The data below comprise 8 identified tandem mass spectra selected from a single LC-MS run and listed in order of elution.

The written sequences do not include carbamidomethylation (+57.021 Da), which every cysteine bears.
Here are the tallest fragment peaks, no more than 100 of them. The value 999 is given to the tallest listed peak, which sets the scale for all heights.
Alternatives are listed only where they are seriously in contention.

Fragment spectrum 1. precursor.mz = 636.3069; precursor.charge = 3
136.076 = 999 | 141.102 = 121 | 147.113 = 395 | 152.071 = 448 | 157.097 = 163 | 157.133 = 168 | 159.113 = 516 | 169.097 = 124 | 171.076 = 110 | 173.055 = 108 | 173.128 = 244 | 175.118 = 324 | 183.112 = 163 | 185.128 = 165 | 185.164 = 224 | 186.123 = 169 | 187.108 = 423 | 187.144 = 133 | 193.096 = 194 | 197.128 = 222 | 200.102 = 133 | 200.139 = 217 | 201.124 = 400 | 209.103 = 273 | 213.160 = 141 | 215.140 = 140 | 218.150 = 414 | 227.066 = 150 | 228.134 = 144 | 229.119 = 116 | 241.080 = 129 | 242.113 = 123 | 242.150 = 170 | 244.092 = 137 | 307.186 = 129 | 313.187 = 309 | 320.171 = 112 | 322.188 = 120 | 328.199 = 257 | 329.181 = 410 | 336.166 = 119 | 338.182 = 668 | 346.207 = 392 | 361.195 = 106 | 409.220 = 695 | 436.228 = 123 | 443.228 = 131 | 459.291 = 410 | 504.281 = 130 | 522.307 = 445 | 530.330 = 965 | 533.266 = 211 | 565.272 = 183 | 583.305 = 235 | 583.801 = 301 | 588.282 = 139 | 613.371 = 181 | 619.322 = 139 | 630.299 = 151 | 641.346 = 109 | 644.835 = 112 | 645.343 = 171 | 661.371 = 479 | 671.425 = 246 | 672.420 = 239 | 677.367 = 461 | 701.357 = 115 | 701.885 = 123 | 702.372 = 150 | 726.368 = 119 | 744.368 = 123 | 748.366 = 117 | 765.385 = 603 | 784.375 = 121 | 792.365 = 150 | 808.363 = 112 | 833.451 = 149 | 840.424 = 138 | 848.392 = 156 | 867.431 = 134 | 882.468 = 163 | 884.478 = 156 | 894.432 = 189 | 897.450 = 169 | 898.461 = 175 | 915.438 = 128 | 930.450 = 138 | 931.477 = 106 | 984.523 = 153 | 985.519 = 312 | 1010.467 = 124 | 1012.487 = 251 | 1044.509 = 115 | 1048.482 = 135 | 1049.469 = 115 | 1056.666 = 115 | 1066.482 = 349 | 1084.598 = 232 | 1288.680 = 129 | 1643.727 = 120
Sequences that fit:
* TVHAINEEDGYM[Oxidation]ALQAK picked at isotope +1	almost certain
Molecular formula: C81H128N22O29S
Intensity explained: 54%
Measured neutral mass: 1905.899 Da (M+1 peak)
Order not shown by the fragments: T1-V2, N6-E7
Peak labels: {"147.113": "y1", "218.150": "y2", "346.207": "y3", "459.291": "y4", "530.330": "y5", "677.367": "y6", "840.424": "y7", "897.450": "y8", "1012.487": "y9", "201.124": "b2", "338.182": "b3", "409.220": "b4", "522.307": "b5", "765.385": "b7", "894.432": "b8", "1066.482": "b10", "200.139": "y2-H2O", "328.199": "y3-H2O", "329.181": "y3-NH3", "613.371": "y6-CH4SO", "833.451": "y8-CH4SO", "183.112": "b2-H2O", "320.171": "b3-H2O", "619.322": "b6-NH3", "748.366": "b7-NH3", "1048.482": "b10-H2O", "173.128": "a2", "630.299": "prec-NH3^3", "157.133": "AI-CO internal", "173.055": "DG internal", "185.128": "AI internal", "200.102": "QA internal", "209.103": "HA internal", "228.134": "IN internal", "242.150": "LQ internal", "244.092": "NE internal", "313.187": "ALQ internal", "322.188": "HAI internal", "436.228": "HAIN internal", "136.076": "Imm-Y", "898.461": "y8+i"}

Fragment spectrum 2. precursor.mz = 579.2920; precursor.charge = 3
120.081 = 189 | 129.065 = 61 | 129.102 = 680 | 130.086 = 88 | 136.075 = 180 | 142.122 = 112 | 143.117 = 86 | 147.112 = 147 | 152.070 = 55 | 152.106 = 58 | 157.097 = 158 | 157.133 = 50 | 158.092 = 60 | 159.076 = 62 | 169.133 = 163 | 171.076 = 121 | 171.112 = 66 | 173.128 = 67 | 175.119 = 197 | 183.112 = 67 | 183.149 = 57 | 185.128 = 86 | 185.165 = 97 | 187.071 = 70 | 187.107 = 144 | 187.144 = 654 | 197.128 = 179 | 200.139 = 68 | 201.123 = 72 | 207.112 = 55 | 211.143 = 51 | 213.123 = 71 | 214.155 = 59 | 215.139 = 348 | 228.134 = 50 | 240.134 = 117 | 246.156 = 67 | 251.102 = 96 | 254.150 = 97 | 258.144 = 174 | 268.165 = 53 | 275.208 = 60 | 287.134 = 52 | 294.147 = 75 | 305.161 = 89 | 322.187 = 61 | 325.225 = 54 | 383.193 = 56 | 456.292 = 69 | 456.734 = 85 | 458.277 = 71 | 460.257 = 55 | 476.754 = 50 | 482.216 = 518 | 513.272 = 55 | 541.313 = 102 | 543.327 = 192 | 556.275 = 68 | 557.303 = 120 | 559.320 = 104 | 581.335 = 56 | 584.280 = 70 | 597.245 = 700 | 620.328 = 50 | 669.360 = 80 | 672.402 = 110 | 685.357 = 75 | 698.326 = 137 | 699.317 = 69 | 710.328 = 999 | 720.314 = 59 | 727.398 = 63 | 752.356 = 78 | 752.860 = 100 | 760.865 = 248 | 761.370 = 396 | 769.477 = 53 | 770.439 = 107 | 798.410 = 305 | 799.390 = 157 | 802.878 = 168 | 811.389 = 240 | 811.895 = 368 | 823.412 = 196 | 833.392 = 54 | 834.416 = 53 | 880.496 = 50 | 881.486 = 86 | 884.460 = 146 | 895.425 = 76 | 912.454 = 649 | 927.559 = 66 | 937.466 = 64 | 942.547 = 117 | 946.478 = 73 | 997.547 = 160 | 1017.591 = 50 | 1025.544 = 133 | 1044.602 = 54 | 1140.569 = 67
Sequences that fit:
* LTSRPNENILDCFR picked at isotope +1	almost certain
Molecular formula: C73H119N23O24S
Intensity explained: 55%
Measured neutral mass: 1734.854 Da (M+1 peak)
Order not shown by the fragments: S3-R4, P5-N6
Peak labels: {"175.119": "y1", "322.187": "y2", "482.216": "y3", "597.245": "y4", "710.328": "y5", "823.412": "y6", "760.865": "y12^2", "811.389": "y13^2", "215.139": "b2", "458.277": "b4", "669.360": "b6", "798.410": "b7", "912.454": "b8", "456.734": "b8^2", "1025.544": "b9", "513.272": "b9^2", "158.092": "y1-NH3", "305.161": "y2-NH3", "752.356": "y12-NH3^2", "802.878": "y13-NH3^2", "197.128": "b2-H2O", "895.425": "b8-NH3", "187.144": "a2", "884.460": "a8", "997.547": "a9", "200.139": "NI-CO internal", "228.134": "NI internal", "120.081": "Imm-F", "752.860": "y12-NH3^2+i", "761.370": "y12^2+i", "811.895": "y13^2+i"}

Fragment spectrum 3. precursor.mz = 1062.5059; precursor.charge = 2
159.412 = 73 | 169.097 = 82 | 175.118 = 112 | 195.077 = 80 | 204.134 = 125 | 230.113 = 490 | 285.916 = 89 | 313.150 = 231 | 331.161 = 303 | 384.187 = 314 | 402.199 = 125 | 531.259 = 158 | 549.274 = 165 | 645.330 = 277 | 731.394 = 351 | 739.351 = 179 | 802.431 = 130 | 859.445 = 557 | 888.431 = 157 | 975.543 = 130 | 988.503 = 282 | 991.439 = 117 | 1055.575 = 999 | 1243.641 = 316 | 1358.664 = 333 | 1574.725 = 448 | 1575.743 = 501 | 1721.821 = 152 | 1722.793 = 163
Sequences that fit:
* TQTAFSEN[Deamidated]GMPVGAGLEDLGK picked at isotope +1	highly likely
Molecular formula: C90H143N23O34S
Intensity explained: 70%
Measured neutral mass: 2122.997 Da (M+1 peak)
Order not shown by the fragments: T1-Q2, S6-E7, G9-M10, P11-V12, G15-L19, G20-K21
Peak labels: {"204.134": "y2", "731.394": "y7", "802.431": "y8", "859.445": "y9", "1055.575": "y11", "1243.641": "y13", "1358.664": "y14", "1574.725": "y16", "1721.821": "y17", "230.113": "b2", "331.161": "b3", "402.199": "b4", "549.274": "b5", "313.150": "b3-H2O", "384.187": "b4-H2O", "531.259": "b5-H2O"}

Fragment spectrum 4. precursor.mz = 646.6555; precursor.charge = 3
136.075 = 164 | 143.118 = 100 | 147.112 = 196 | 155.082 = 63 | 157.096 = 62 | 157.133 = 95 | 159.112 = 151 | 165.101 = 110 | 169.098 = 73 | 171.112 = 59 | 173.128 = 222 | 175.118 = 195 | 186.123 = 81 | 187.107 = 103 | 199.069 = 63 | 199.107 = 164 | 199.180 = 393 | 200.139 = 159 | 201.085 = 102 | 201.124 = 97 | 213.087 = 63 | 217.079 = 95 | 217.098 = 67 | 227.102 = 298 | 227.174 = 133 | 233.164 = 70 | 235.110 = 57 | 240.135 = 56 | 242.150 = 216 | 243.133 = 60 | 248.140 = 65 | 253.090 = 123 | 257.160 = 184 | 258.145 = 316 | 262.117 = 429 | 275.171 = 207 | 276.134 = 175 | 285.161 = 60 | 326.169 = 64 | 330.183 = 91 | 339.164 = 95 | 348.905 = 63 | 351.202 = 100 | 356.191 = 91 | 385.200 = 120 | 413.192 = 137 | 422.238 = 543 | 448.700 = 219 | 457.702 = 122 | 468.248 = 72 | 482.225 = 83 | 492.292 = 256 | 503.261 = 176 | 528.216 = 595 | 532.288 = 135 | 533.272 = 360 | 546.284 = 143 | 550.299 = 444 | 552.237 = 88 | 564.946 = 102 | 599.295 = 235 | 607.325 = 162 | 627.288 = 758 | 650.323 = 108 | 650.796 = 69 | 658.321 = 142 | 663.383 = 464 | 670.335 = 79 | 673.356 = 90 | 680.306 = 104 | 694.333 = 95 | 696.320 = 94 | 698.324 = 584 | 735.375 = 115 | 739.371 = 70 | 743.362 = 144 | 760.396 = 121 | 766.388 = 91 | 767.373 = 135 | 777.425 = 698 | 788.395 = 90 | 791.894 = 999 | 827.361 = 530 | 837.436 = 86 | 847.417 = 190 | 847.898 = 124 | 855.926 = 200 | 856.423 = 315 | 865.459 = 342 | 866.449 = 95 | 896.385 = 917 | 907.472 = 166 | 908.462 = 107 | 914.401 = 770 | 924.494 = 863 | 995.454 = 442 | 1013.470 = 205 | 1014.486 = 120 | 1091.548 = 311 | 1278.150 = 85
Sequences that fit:
* AGFHDVAESVFNIQFQK picked at isotope +1	almost certain
Molecular formula: C89H129N23O26
Intensity explained: 61%
Measured neutral mass: 1936.945 Da (M+1 peak)
Order not shown by the fragments: A1-F3
Peak labels: {"147.112": "y1", "275.171": "y2", "422.238": "y3", "550.299": "y4", "663.383": "y5", "777.425": "y6", "924.494": "y7", "276.134": "b3", "413.192": "b4", "528.216": "b5", "627.288": "b6", "698.324": "b7", "827.361": "b8", "914.401": "b9", "457.702": "b9^2", "1013.470": "b10", "694.333": "b13^2", "257.160": "y2-H2O", "258.145": "y2-NH3", "532.288": "y4-H2O", "533.272": "y4-NH3", "760.396": "y6-NH3", "907.472": "y7-NH3", "680.306": "b7-H2O", "896.385": "b9-H2O", "448.700": "b9-H2O^2", "995.454": "b10-H2O", "248.140": "a3", "385.200": "a4", "599.295": "a6", "143.118": "VA-CO internal", "159.112": "SV-CO internal", "169.098": "SV-H2O internal", "171.112": "VA internal", "187.107": "SV internal", "199.069": "ES-H2O internal", "201.085": "AE internal", "217.079": "ES internal", "242.150": "IQ internal", "253.090": "HD internal", "262.117": "FN internal", "356.191": "NIQ internal", "503.261": "FNIQ internal"}

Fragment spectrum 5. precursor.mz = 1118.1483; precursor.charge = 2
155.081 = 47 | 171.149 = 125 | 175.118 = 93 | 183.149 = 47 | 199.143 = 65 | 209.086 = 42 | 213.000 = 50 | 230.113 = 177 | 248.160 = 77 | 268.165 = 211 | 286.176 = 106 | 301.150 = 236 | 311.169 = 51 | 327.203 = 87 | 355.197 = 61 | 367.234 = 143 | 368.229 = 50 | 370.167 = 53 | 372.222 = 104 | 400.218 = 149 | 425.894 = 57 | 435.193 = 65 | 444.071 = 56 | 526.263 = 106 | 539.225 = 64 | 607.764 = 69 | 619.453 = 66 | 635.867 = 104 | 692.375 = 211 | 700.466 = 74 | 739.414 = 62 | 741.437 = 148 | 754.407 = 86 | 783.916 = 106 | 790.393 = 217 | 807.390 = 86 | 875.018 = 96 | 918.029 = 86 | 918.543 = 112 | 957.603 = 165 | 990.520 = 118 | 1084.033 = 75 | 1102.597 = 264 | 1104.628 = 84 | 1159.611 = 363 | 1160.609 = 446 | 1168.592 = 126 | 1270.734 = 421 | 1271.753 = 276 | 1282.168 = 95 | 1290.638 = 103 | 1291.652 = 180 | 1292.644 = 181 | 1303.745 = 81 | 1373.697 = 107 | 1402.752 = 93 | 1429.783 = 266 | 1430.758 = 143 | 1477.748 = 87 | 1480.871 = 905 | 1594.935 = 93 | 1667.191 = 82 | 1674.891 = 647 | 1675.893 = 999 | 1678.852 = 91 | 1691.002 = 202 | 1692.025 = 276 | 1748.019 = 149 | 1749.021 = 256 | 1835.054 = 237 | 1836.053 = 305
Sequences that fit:
* TGAAVSGPIPLPTDKEVVTILR picked at isotope +1	highly likely
Molecular formula: C100H172N26O31
Intensity explained: 35%
Measured neutral mass: 2234.282 Da (M+1 peak)
Order not shown by the fragments: T1-A3, P8-I9, P10-L11, P12-D14, K15-E16, V17-L21
Peak labels: {"175.118": "y1", "700.466": "y6", "957.603": "y8", "1270.734": "y11", "635.867": "y11^2", "1480.871": "y13", "1691.002": "y15", "1748.019": "y16", "1835.054": "y17", "918.029": "y17^2", "230.113": "b3", "301.150": "b4", "400.218": "b5", "754.407": "b9", "526.263": "b7-H2O", "372.222": "a5", "268.165": "GPI internal", "355.197": "SGPI internal", "1749.021": "y16+i", "1836.053": "y17+i"}

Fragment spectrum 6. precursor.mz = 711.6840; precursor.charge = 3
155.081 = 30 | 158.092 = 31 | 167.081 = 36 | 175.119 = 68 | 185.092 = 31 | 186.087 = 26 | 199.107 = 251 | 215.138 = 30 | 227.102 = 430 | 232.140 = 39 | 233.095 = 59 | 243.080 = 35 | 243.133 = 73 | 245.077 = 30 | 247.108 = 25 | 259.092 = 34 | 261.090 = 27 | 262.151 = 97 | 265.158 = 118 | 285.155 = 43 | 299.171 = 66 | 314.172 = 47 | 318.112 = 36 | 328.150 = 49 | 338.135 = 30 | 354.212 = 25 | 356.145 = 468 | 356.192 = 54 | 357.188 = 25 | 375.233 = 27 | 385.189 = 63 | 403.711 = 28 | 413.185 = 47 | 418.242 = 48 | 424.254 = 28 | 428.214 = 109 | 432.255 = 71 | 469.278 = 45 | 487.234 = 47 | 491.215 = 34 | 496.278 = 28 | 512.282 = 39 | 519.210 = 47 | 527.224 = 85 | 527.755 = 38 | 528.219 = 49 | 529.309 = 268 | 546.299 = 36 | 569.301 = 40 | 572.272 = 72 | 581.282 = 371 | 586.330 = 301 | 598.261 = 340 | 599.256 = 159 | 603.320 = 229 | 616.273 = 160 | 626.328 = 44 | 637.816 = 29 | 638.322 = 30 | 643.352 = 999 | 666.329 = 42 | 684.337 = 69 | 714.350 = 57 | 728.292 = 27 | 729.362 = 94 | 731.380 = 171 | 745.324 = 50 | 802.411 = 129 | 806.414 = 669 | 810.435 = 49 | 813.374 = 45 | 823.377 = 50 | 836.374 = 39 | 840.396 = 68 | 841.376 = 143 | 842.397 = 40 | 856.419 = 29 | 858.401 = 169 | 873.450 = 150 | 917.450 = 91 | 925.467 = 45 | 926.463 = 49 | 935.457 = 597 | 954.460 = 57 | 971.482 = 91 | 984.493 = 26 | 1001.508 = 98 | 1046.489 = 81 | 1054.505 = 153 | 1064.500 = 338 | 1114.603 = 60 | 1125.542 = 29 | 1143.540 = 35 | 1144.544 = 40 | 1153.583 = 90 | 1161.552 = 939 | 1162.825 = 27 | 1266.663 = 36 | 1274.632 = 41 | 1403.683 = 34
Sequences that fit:
* EMGLNALEIPEEYGGPGLSR picked at isotope +1	almost certain
Molecular formula: C92H146N24O32S
Intensity explained: 77%
Measured neutral mass: 2132.030 Da (M+1 peak)
Order not shown by the fragments: E1-M2, L4-A6
Peak labels: {"175.119": "y1", "262.151": "y2", "375.233": "y3", "432.255": "y4", "529.309": "y5", "265.158": "y5^2", "586.330": "y6", "643.352": "y7", "806.414": "y8", "403.711": "y8^2", "935.457": "y9", "1064.500": "y10", "1161.552": "y11", "581.282": "y11^2", "1274.632": "y12", "637.816": "y12^2", "1403.683": "y13", "261.090": "b2", "318.112": "b3", "616.273": "b6", "729.362": "b7", "858.401": "b8", "971.482": "b9", "158.092": "y1-NH3", "512.282": "y5-NH3", "569.301": "y6-NH3", "285.155": "y6-NH3^2", "626.328": "y7-NH3", "917.450": "y9-H2O", "1046.489": "y10-H2O", "1143.540": "y11-H2O", "572.272": "y11-H2O^2", "243.080": "b2-H2O", "413.185": "b4-H2O", "527.224": "b5-H2O", "598.261": "b6-H2O", "840.396": "b8-H2O", "841.376": "b8-NH3", "954.460": "b9-NH3", "233.095": "a2", "155.081": "GP internal", "186.087": "NA internal", "199.107": "PE-CO internal", "215.138": "LE-CO internal", "227.102": "PE internal", "243.133": "LE internal", "259.092": "EE internal", "299.171": "LNA internal", "314.172": "ALE internal", "338.135": "PEE-H2O internal", "356.145": "PEE internal", "356.192": "GLNA internal", "428.214": "NALE internal", "519.210": "PEEY internal", "638.322": "y12^2+i", "1144.544": "y11-H2O+i"}

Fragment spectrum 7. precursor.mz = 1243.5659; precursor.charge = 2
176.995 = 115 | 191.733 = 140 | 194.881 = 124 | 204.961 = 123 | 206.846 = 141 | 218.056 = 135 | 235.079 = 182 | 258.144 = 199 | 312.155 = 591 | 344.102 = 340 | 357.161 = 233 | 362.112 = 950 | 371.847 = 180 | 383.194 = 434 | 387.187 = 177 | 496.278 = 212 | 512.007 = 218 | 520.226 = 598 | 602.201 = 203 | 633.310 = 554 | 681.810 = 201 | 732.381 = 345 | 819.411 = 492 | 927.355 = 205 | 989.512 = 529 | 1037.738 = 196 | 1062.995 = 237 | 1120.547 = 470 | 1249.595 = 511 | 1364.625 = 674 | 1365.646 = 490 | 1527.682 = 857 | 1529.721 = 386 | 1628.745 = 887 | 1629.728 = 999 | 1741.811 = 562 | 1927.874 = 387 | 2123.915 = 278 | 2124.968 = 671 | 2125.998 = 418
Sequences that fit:
* NSCPVDALTYDEMGLSVIDEEK picked at isotope +1	almost certain
Molecular formula: C104H165N25O41S2
Intensity explained: 64%
Measured neutral mass: 2485.117 Da (M+1 peak)
Order not shown by the fragments: N1-C3, P4-V5, D6-A7, G14-L15, D19-K22
Peak labels: {"520.226": "y4", "633.310": "y5", "732.381": "y6", "819.411": "y7", "989.512": "y9", "1120.547": "y10", "1249.595": "y11", "1364.625": "y12", "1527.682": "y13", "1628.745": "y14", "1741.811": "y15", "1927.874": "y17", "362.112": "b3", "258.144": "y2-H2O", "387.187": "y3-H2O", "344.102": "b3-H2O", "312.155": "PVD internal", "357.161": "CPV internal", "383.194": "PVDA internal", "496.278": "PVDAL internal"}

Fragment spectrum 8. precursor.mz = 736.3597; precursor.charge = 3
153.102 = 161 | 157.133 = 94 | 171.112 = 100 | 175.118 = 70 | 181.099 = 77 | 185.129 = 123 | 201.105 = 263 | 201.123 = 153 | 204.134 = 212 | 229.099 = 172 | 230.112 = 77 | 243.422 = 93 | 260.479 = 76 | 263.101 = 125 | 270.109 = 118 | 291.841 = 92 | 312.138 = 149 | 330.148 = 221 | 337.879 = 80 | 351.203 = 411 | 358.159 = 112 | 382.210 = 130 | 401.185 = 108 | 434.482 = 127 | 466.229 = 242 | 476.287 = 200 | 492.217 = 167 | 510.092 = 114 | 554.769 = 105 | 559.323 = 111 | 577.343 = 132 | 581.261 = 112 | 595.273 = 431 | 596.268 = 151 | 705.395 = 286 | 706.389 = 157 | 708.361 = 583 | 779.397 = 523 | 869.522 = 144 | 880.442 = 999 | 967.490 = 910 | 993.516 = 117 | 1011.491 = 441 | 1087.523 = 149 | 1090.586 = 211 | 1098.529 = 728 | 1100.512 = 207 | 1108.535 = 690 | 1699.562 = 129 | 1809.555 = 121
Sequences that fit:
* KLAYTQFDMPMTAIEDFGK picked at isotope +1	almost certain
Molecular formula: C100H152N22O30S2
Intensity explained: 73%
Measured neutral mass: 2206.057 Da (M+1 peak)
Order not shown by the fragments: K1-Y4, F7-D8, G18-K19
Peak labels: {"204.134": "y2", "351.203": "y3", "466.229": "y4", "595.273": "y5", "708.361": "y6", "779.397": "y7", "880.442": "y8", "1011.491": "y9", "1108.535": "y10", "554.769": "y10^2", "476.287": "b4", "577.343": "b5", "705.395": "b6", "967.490": "b8", "1098.529": "b9", "559.323": "b5-H2O", "157.133": "LA-CO internal", "185.129": "LA internal", "201.105": "MP-CO internal", "229.099": "MP internal", "230.112": "TQ internal", "263.101": "FD internal", "312.138": "PMT-H2O internal", "330.148": "PMT internal", "358.159": "IED internal", "401.185": "PMTA internal"}

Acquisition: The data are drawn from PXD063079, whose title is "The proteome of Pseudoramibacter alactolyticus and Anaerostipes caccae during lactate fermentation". Species in the dataset: Anaerostipes caccae and Pseudoramibacter alactolyticus. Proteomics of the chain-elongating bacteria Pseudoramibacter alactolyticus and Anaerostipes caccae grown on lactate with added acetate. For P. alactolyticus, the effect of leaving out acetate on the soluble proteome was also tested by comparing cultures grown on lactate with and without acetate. Mid-exponential cell pellets lysed by bead beating in deoxycholate/B-PER, TCA precipitation, reduction/alkylation, trypsin digestion, C18 tip cleanup; label-free nanoLC-MS/MS on Q Exactive, C18, positive mode, Top10 DDA. Experimental condition: material: cells; time: mid-exponential phase. Cleavage enzyme: trypsin. The instrument was Q Exactive, and the fragmentation method was HCD.